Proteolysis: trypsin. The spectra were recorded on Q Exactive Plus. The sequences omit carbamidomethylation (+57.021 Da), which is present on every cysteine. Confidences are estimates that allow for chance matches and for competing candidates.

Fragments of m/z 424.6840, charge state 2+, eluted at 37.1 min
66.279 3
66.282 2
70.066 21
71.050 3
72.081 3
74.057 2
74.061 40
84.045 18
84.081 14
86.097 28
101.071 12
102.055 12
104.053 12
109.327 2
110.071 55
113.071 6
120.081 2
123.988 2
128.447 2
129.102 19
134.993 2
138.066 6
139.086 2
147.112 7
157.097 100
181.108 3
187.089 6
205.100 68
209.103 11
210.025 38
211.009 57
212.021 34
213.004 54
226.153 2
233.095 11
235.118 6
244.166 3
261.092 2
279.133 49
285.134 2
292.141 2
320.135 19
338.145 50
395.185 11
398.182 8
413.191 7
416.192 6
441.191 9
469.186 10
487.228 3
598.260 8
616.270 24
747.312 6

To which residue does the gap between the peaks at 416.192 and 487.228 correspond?
The residue matching the gap of 71.036 is alanine (A), residue mass 71.037.

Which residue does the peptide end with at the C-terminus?
The residue is tyrosine (Y).

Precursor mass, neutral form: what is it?
It comes to 847.353 Da, via (m/z − 1.00728) × 2.

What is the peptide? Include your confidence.
1. TMEAHPY (99%)

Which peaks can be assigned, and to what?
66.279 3 unassigned
66.282 2 unassigned
70.066 21 imm(P)
71.050 3 unassigned
72.081 3 unassigned
74.057 2 unassigned
74.061 40 a1
84.045 18 imm(E-18)
84.081 14 unassigned
86.097 28 unassigned
101.071 12 unassigned
102.055 12 imm(E)
104.053 12 imm(M)
109.327 2 unassigned
110.071 55 imm(H)
113.071 6 unassigned
120.081 2 unassigned
123.988 2 unassigned
128.447 2 unassigned
129.102 19 unassigned
134.993 2 unassigned
138.066 6 unassigned
139.086 2 unassigned
147.112 7 unassigned
157.097 100 unassigned
181.108 3 unassigned
187.089 6 unassigned
205.100 68 a2
209.103 11 unassigned
210.025 38 unassigned
211.009 57 unassigned
212.021 34 unassigned
213.004 54 unassigned
226.153 2 unassigned
233.095 11 b2
235.118 6 unassigned
244.166 3 unassigned
261.092 2 unassigned
279.133 49 y2
285.134 2 unassigned
292.141 2 unassigned
320.135 19 internal EAH-18
338.145 50 internal EAH
395.185 11 unassigned
398.182 8 y3-18
413.191 7 unassigned
416.192 6 y3
441.191 9 unassigned
469.186 10 internal MEAH
487.228 3 y4
598.260 8 y5-18
616.270 24 y5
747.312 6 y6

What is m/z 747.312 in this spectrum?
m/z 747.312: y6, the last 6 residues (MEAHPY), charge 1+.

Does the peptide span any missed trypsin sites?
The peptide contains none.

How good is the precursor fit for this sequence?
Theoretical m/z = 424.6840, thus error = 0.0 ppm.

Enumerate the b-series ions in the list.
b2.